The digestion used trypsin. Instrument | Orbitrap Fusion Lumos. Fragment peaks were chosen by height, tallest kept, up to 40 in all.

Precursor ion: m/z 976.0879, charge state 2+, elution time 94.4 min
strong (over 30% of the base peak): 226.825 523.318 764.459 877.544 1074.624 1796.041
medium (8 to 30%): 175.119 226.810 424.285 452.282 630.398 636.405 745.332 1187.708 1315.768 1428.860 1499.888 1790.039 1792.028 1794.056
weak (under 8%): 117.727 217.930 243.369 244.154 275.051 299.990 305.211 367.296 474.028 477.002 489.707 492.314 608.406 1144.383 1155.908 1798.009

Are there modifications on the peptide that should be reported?
Yes (a TMTpro tag on the N-terminus).

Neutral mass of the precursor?
1950.161 Da, calculated as (m/z − 1.00728) × 2.

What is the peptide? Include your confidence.
[+304.2071]-FAIQIPYALGIIATR - 0.99

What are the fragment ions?
175.119 y1
305.211 cleaved tag
424.285 a1
452.282 b1
523.318 b2
608.406 a3
630.398 y6
636.405 b3
764.459 b4
877.544 b5
1074.624 y10
1187.708 y11
1315.768 y12
1428.860 y13
1499.888 y14

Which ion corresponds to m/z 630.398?
The signal at m/z 630.398 is annotated y6: the last 6 residues (GIIATR), charge 1+.

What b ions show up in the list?
b1, b2, b3, b4 and b5.

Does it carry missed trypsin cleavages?
Zero.

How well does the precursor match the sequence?
The calculated value is m/z 976.0886, and the resulting error is -0.7 ppm.